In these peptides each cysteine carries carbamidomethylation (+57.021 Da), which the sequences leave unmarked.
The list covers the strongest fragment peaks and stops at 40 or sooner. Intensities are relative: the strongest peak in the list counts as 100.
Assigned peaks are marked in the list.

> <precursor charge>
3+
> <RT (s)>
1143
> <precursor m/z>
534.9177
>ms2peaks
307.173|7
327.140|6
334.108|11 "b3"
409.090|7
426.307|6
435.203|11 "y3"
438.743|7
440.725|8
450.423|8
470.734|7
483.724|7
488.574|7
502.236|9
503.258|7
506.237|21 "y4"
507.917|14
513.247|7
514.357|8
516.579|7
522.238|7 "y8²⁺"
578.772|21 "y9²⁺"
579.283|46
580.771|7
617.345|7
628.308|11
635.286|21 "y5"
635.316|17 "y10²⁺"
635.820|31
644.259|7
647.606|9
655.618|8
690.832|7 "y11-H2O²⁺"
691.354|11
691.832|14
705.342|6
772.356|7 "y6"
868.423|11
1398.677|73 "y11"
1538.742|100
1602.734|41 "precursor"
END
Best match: GM[Oxidation]EIIRDHEAMER
Conf.: confident, 99%
Runners-up: none found
Mods: oxidation on M2
Formula: C64H107N21O23S2
Calculated mass: 1601.7290 Da
Explained intensity: 38%
Cleavages seen: 8 of 12
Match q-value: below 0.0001

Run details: Material from Caulobacter vibrioides NA1000 was analysed. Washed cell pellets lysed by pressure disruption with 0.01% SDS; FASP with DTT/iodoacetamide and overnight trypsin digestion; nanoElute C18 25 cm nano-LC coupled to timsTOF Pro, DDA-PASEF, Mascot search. The sample: strain: NA1000; material: whole cells. The enzyme used for digestion was trypsin. Instrument used: timsTOF Pro.